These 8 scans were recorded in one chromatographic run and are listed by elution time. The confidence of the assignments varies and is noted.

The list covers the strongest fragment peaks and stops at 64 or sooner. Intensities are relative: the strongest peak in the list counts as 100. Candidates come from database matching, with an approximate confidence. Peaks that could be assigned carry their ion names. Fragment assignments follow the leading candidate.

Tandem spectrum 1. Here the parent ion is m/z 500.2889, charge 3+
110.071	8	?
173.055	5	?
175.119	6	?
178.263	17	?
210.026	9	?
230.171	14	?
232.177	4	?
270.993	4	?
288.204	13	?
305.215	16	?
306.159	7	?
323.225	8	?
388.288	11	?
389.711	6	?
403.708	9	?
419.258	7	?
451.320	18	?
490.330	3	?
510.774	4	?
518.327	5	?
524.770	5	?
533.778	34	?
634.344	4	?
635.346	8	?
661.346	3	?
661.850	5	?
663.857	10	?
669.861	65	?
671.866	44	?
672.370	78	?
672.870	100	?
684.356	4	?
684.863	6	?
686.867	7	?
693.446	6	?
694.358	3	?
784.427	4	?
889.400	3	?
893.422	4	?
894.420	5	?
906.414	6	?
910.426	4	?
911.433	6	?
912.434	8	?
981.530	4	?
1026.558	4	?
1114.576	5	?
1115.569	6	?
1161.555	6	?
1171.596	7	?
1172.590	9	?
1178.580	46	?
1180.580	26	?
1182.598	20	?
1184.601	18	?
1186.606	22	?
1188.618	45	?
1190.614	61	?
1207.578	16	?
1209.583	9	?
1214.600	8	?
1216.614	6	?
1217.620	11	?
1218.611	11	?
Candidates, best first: unassigned
Neutral mass: 1497.845 Da

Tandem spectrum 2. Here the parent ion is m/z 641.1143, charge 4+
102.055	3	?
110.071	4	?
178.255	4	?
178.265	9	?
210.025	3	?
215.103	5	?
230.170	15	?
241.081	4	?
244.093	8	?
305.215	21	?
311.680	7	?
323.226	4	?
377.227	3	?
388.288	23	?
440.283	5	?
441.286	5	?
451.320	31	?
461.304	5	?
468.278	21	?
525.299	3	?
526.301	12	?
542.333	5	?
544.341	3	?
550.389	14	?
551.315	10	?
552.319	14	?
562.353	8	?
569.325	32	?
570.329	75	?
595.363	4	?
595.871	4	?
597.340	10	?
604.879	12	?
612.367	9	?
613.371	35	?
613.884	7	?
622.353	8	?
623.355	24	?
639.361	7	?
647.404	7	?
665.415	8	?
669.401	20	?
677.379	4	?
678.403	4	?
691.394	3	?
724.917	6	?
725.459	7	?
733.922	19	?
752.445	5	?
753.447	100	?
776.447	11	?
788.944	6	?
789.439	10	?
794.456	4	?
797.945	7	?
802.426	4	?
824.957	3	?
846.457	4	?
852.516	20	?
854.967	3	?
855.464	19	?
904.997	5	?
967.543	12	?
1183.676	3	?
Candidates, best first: no confident match
Neutral mass: 2560.428 Da

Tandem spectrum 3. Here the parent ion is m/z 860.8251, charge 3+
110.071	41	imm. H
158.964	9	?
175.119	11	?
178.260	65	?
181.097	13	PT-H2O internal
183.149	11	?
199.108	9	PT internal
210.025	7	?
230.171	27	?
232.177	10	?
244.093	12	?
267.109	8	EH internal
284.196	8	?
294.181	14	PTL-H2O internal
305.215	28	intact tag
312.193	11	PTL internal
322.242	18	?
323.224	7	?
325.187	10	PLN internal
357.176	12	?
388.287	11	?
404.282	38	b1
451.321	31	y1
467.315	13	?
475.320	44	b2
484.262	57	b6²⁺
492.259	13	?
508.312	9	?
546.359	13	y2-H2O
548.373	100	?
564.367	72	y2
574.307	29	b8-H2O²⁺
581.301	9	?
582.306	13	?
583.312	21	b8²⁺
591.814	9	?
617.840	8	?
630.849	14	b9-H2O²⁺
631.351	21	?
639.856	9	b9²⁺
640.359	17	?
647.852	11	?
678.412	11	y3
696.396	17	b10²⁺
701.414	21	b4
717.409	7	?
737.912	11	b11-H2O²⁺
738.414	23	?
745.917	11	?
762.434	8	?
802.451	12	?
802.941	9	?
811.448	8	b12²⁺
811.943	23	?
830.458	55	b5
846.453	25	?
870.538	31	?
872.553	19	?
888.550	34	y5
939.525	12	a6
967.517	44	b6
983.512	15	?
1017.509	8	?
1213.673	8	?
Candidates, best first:
1. (tmtpro)-VAPEEHPTLLTEAPLNP(ox)K(tmtpro) (75%)
Neutral mass: 2579.453 Da

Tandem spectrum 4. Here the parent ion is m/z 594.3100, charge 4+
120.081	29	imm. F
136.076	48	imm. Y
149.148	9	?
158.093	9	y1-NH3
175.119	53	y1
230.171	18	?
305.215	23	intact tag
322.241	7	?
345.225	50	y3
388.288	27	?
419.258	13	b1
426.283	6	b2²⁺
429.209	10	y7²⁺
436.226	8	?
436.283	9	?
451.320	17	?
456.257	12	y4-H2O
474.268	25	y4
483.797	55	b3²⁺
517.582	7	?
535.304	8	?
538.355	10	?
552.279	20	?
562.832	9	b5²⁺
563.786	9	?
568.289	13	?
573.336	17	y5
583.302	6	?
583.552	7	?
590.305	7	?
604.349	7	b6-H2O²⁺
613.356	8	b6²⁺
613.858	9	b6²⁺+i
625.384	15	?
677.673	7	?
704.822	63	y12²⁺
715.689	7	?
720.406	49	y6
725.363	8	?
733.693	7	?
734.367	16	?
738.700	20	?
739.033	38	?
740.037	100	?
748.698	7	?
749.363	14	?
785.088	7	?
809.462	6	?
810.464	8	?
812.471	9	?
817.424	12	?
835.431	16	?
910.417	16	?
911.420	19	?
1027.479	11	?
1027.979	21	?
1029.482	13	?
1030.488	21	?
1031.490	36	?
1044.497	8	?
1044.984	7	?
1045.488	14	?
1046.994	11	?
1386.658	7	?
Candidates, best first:
1. (tmtpro)-NK(tmtpro)DTGTYEDFVEGLR with a sodium ion in place of a proton (+21.982 Da); the site is not settled (90%)
Neutral mass: 2373.211 Da

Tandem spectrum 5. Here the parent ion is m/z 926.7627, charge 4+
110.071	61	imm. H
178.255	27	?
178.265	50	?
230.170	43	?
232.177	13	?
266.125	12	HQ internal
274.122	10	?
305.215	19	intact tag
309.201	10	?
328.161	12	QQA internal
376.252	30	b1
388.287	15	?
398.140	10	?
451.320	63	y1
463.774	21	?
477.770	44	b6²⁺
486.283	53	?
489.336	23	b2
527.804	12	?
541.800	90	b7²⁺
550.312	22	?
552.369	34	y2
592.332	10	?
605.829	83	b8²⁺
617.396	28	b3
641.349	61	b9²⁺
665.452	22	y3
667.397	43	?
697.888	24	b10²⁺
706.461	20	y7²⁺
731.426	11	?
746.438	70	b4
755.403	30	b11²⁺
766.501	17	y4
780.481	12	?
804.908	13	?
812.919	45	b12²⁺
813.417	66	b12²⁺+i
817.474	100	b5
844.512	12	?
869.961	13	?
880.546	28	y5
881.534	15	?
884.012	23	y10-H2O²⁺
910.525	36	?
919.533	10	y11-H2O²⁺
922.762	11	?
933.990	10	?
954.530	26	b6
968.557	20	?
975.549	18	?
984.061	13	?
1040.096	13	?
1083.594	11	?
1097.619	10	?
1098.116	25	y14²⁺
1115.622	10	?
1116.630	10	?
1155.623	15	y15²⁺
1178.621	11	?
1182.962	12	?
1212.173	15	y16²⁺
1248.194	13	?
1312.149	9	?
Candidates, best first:
1. (tmtpro)-ALQEAHQQALDDLQ(-nh3)AEEDK(tmtpro)VNTLTK(tmtpro) (35%)
Neutral mass: 3703.022 Da

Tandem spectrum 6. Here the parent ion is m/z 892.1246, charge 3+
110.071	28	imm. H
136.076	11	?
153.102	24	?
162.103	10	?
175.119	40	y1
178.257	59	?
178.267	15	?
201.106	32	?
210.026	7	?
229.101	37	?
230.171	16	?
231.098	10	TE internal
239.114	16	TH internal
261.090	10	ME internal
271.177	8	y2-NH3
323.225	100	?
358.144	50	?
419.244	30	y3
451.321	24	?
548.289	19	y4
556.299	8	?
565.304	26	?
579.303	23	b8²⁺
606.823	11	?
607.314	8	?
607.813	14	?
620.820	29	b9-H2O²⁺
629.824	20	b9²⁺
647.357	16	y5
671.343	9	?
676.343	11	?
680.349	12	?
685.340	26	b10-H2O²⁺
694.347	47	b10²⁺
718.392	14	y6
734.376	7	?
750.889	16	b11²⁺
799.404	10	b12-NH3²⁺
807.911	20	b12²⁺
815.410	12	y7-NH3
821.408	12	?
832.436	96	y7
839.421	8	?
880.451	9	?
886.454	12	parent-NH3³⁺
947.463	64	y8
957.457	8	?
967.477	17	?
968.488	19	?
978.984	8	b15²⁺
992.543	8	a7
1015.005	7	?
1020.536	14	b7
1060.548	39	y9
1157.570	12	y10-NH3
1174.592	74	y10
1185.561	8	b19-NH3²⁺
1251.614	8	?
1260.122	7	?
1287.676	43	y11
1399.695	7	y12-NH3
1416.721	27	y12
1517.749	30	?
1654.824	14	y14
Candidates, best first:
1. (tmtpro)-PMEISGTHTEINLDNAVEMIR (99%)
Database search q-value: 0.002; Neutral mass: 2673.352 Da

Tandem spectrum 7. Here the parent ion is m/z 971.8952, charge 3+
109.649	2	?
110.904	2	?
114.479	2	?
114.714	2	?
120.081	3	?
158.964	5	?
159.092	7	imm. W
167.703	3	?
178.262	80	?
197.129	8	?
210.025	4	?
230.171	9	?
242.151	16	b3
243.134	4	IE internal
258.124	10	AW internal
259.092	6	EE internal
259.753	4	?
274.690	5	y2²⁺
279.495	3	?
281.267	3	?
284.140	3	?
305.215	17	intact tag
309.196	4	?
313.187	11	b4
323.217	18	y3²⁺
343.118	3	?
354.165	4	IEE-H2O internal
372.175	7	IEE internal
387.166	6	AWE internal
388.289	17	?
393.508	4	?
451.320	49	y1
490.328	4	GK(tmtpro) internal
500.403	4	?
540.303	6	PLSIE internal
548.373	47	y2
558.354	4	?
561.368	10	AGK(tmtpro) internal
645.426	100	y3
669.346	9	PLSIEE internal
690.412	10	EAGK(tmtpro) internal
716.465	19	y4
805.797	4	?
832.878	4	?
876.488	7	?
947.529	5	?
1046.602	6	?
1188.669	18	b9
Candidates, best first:
1. AAVAWEAGK(tmtpro)PLSIEEIEVAPPK(tmtpro) (90%)
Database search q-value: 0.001; Neutral mass: 2912.664 Da

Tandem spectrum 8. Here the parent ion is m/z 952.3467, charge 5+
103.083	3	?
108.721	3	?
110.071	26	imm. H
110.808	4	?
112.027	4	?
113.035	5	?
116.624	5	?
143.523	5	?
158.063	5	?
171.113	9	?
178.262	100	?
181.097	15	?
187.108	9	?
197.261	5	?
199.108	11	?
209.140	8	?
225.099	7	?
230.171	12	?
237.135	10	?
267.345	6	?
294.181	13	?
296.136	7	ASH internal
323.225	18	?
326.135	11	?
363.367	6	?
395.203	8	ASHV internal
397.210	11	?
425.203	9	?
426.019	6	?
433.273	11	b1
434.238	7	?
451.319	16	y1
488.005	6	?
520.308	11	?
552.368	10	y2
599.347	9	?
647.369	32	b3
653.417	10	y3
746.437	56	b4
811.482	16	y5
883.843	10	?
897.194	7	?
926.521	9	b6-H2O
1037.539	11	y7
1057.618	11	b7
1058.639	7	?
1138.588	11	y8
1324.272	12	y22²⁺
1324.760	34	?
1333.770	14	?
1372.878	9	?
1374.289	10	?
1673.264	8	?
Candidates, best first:
1. (tmtpro)-QVDVPTLTGAFGILASHVPTLQVLRPGLVVVHTED(-h2o)GTTTK(tmtpro) (20%)
2. (tmtpro)-QVDVPTLTGAFGILASHVPTLQVLRPGLVVVHTE(-h2o)DGTTTK(tmtpro) (10%)
Neutral mass: 4756.697 Da

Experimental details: The sample was prepared from Mus musculus. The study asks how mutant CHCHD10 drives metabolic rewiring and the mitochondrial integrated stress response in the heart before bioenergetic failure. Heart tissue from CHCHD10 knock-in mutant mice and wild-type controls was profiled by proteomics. Recorded for this sample: material: heart. For digestion, trypsin was used. Instrument used: Orbitrap Fusion Lumos. Fragmentation used: HCD.